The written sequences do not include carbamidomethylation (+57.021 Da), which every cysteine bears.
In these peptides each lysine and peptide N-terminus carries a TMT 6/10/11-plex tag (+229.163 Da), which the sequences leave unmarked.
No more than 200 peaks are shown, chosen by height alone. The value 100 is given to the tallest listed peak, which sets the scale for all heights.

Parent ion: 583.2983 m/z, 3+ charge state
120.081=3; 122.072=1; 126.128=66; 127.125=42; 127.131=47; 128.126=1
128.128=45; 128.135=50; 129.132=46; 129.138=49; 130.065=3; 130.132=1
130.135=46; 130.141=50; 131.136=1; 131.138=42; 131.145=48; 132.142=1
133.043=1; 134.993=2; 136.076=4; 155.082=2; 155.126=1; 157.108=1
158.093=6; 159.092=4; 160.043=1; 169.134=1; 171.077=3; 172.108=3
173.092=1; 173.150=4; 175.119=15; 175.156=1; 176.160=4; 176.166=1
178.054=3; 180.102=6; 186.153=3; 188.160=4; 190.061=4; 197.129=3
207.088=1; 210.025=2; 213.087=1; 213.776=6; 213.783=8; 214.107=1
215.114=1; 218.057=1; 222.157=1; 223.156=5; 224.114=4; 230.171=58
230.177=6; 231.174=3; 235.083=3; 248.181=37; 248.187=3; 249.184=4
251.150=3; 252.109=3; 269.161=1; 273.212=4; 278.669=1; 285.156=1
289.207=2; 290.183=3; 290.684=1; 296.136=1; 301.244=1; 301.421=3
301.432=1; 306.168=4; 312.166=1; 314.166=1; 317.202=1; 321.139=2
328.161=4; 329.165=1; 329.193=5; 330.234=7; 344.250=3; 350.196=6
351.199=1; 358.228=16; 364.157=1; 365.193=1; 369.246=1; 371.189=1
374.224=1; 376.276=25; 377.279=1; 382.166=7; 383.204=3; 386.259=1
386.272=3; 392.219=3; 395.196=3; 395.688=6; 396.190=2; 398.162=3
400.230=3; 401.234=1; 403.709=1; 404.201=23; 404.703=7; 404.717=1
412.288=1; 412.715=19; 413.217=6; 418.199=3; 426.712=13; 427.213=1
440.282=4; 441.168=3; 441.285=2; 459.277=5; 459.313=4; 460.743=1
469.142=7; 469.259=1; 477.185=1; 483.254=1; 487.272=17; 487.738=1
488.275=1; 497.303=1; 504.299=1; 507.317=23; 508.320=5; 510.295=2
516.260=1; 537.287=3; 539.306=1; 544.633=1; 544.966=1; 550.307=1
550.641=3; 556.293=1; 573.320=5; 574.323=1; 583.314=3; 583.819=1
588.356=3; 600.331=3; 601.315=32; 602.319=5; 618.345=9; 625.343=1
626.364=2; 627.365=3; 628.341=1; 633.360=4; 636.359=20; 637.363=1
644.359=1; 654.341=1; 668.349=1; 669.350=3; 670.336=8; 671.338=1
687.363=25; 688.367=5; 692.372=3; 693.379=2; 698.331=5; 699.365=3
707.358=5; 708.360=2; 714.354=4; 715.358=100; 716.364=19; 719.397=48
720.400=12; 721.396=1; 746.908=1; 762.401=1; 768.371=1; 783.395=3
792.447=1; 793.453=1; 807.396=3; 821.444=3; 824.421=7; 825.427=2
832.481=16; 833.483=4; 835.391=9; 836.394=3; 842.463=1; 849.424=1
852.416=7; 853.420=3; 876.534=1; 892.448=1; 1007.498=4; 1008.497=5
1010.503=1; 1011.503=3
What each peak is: {"376.28": "y_1 +K", "507.32": "y_2 +M", "636.36": "y_3 +E", "783.40": "y_4 +M[Oxidation]", "358.23": "b_1 +Q", "487.27": "b_2 +E", "601.32": "b_3 +N", "715.36": "b_4 +N", "852.42": "b_5 +H", "426.71": "b_5^2+", "483.25": "b_6^2+ +L", "618.35": "y_3-H2O", "719.40": "y_4-CH4SO", "832.48": "y_5-CH4SO", "469.26": "b_2-H2O", "698.33": "b_4-NH3", "835.39": "b_5-NH3", "418.20": "b_5-NH3^2+", "330.23": "a_1", "459.28": "a_2", "573.32": "a_3", "687.36": "a_4", "824.42": "a_5", "365.19": "internal NHL", "230.17": "cleaved tag", "126.13": "reporter", "127.13": "reporter", "127.13": "reporter", "128.13": "reporter", "128.13": "reporter", "128.14": "reporter", "129.13": "reporter", "129.14": "reporter", "130.13": "reporter", "130.14": "reporter", "130.14": "reporter", "131.14": "reporter", "131.14": "reporter", "131.15": "reporter", "132.14": "reporter 13C", "231.17": "cleaved tag 13C", "377.28": "y_1 13C", "427.21": "b_5^2+ 13C", "488.28": "b_2 13C", "508.32": "y_2 13C", "574.32": "a_3 13C", "602.32": "b_3 13C", "637.36": "y_3 13C", "688.37": "a_4 13C", "716.36": "b_4 13C", "720.40": "y_4-CH4SO 13C", "825.43": "a_5 13C", "833.48": "y_5-CH4SO 13C", "836.39": "b_5-NH3 13C", "853.42": "b_5 13C"}
Top candidate: QENNHLM[Oxidation]EMK 0.90
Mods: oxidation on M7
Molecular formula: C67[13C]8H124N18[15N]2O23S2
Precursor mass error: -3.9 ppm
Backbone bonds with an ion: 9 of 9
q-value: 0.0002
Source protein: Rho-associated protein kinase 2 (Rock2, P70336)
Residues: 829-838
Protein's organism: Mus musculus
Observed mass: 1746.873 Da
Order not shown by the fragments: none

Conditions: Taxon: Mus musculus. Sample conditions: run type: fraction series; material: hippocampus; time: 12 months of age; extract: RIPA-insoluble fraction (8 M urea, 2% SDS); tmt mix: wild type and N40K transgenic; fraction: 36. The enzyme used for digestion was trypsin. Measured on Q Exactive HF (HCD).